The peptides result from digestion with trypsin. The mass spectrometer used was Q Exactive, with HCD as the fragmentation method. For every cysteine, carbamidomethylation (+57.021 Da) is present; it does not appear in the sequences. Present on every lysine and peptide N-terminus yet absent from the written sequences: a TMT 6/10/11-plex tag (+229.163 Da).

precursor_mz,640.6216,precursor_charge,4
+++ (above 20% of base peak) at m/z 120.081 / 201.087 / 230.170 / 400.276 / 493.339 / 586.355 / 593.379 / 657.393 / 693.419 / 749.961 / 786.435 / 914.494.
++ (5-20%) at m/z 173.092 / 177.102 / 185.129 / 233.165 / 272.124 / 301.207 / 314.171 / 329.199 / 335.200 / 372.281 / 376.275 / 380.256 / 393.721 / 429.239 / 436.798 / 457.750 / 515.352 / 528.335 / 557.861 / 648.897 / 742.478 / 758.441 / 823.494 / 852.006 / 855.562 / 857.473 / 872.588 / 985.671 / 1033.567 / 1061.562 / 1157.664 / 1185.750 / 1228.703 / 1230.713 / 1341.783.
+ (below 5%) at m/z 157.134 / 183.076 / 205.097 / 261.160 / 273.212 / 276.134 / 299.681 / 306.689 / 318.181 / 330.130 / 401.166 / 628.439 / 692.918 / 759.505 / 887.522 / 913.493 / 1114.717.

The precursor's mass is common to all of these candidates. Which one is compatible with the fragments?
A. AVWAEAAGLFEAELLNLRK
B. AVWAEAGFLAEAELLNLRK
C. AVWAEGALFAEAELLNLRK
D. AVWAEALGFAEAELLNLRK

AVWAEAGFLAEAELLNLRK, option B. Ion types: b and y; matched: 19 for A, 24 for B, 20 for C and 20 for D.

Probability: 0.99
Annotation: {"120.081": "immonium F", "157.134": "int LA-CO", "173.092": "int AE-CO", "177.102": "int GF-CO", "183.076": "int AE-H2O", "185.129": "int LA", "201.087": "int AE", "205.097": "int GF", "230.170": "whole tag", "233.165": "int FL-CO", "261.160": "int FL", "272.124": "int AEA", "273.212": "a1", "276.134": "int AGF", "301.207": "b1", "314.171": "int LAE", "318.181": "int GFL", "330.130": "int EAE", "372.281": "a2", "376.275": "y1", "380.256": "y4(2+)", "400.276": "b2", "401.166": "int AEAE", "436.798": "y5(2+)", "493.339": "y6(2+)", "515.352": "y2-NH3", "557.861": "y7(2+)", "586.355": "b3", "593.379": "y8(2+)", "628.439": "y3-NH3", "648.897": "y9-H2O(2+)", "657.393": "b4", "693.419": "y10(2+)", "742.478": "y4-NH3", "749.961": "y11(2+)", "758.441": "a5", "759.505": "y4", "786.435": "b5", "823.494": "y12(2+)", "852.006": "y13(2+)", "855.562": "y5-NH3", "857.473": "b6", "872.588": "y5", "887.522": "y14(2+)", "914.494": "b7", "985.671": "y6", "1033.567": "a8", "1061.562": "b8", "1114.717": "y7", "1185.750": "y8"}